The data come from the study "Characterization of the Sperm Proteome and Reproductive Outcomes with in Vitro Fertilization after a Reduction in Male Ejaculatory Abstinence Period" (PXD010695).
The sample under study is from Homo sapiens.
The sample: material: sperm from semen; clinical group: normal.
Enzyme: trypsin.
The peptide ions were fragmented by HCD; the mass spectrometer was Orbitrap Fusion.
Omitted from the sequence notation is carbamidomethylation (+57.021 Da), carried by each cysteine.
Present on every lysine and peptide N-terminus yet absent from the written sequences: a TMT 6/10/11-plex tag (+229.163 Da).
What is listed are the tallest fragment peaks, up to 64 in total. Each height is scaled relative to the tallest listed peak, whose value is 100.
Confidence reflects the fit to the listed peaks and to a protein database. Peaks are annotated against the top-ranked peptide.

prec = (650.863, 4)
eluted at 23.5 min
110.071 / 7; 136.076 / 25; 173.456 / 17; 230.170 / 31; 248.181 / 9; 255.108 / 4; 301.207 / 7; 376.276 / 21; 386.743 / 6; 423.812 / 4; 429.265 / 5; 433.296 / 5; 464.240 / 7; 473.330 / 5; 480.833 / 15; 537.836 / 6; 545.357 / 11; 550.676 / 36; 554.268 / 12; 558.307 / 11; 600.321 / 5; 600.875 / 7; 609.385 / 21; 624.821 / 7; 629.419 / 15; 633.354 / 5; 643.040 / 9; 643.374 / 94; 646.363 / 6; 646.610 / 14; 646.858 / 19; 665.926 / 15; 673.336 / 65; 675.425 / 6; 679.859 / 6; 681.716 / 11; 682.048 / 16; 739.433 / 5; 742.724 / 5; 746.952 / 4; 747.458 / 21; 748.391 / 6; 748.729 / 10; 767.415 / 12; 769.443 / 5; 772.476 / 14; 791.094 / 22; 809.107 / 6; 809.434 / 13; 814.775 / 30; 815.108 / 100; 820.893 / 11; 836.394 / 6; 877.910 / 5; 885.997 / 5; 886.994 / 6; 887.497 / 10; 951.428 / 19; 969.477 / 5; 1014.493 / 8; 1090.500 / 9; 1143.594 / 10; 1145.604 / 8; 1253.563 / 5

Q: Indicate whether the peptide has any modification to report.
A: No.

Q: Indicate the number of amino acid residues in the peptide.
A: The peptide has 15 residues.

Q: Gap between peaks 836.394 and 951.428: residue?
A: The residue mass of aspartate (D) is 115.027, which matches the gap of 115.034.

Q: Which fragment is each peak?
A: 376.28 [y1 +K], 423.81 [y3^2 +LK], 480.83 [y4^2 +N], 545.36 [y5^2 +E], 609.39 [y6^2 +Q], 665.93 [y7^2 +I], 747.46 [y8^2 +Y], 550.68 [y9^3 +R], 643.37 [y11^3 +YD], 681.72 [y12^3 +D], 767.42 [y14^3 +QE], 301.21 [b1 +A], 429.27 [b2 +Q], 558.31 [b3 +E], 673.34 [b4 +D], 836.39 [b5 +Y], 951.43 [b6 +D], 554.27 [b7^2 +R], 820.89 [b11^2], 877.91 [b12^2 +N], 600.88 [y6-NH3^2], 1090.50 [b7-NH3], 1253.56 [b8-NH3], 646.36 [p-H2O^4], 646.61 [p-NH3^4], 136.08 [imm(Y)], 230.17 [whole tag], 646.86 [p-NH3^4 iso1], 682.05 [y12^3 iso1]

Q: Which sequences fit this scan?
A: AQEDYDRYIQENLKK [0.99]

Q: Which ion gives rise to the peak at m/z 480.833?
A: The ion y4^2 accounts for m/z 480.833: the last 4 residues (NLKK), charge 2+.